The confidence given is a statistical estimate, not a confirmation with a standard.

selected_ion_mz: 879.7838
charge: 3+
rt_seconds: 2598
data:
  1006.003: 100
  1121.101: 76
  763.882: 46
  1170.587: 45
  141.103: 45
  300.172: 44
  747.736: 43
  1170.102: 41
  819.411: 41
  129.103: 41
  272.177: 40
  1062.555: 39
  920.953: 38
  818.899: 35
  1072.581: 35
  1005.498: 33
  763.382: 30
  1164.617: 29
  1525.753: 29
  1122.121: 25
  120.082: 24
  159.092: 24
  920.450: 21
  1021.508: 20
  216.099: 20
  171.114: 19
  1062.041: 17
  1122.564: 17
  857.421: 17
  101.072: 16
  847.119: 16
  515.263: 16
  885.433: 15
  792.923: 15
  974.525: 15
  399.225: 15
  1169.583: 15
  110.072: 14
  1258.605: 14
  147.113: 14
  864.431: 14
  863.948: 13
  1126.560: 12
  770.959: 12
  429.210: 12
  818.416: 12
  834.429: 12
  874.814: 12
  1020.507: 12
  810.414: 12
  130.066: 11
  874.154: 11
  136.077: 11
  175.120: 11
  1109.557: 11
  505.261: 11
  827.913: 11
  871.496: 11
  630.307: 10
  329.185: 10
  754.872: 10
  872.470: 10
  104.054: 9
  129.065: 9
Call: IWSQLGIADQPGLHTWESLSWGR
Confidence in the match: highly likely, 90%
Modifications: none
Chemical formula: C121H177N33O34
Calculated monoisotopic mass: 2636.3136 Da
Share of listed intensity explained: 34%
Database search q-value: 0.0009
Observed mass: 2636.330 Da
Fragment assignments: 175.120 (y1), 505.261 (y4), 1020.507 (y8), 1258.605 (y10), 1525.753 (y13), 763.382 (y13^2), 920.450 (y16^2), 1005.498 (y18^2), 1062.041 (y19^2), 1169.583 (y21^2), 300.172 (b2), 515.263 (b4), 754.872 (y13-NH3^2), 818.416 (y14-H2O^2), 818.899 (y14-NH3^2), 272.177 (a2), 329.185 (int. SQL), 101.072 (imm Q), 110.072 (imm H), 159.092 (imm W), 763.882 (y13^2 iso1), 920.953 (y16^2 iso1)

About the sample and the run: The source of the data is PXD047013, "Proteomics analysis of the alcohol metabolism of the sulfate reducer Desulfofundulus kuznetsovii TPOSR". Species of origin: Desulfofundulus sp. TPOSR. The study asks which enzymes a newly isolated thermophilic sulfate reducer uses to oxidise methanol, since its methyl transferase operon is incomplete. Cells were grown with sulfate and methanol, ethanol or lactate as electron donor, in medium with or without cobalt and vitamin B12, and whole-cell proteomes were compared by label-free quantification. The sample: strain: TPOSR (DSM 110707); genome: GCF_011393055.1; material: cells; treatment: lactate (20 mM) as electron donor; time: mid-exponential phase. The protein sample was treated with trypsin for digestion. These are HCD spectra acquired on Orbitrap Exploris 480.